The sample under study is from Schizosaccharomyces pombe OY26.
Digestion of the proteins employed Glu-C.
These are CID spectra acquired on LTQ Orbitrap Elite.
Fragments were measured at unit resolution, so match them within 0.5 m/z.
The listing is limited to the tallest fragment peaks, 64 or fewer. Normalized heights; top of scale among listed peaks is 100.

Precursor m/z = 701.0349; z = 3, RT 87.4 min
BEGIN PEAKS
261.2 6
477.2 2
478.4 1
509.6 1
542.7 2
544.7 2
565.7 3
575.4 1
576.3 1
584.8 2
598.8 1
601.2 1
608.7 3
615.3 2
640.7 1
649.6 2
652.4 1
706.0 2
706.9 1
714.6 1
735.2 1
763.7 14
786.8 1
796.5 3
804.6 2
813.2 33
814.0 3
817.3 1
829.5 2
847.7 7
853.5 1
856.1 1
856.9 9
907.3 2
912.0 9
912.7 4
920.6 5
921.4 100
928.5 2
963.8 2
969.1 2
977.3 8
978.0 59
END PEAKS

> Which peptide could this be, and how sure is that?
IKDQIVVKDEEIDVSELE (99%)

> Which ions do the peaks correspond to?
261.2 y2; 649.6 b11++; 763.7 b13++; 796.5 b7; 813.2 b14++; 856.9 b15++; 912.0 b16-H2O++; 921.4 b16++; 978.0 b17++

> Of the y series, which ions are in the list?
y2.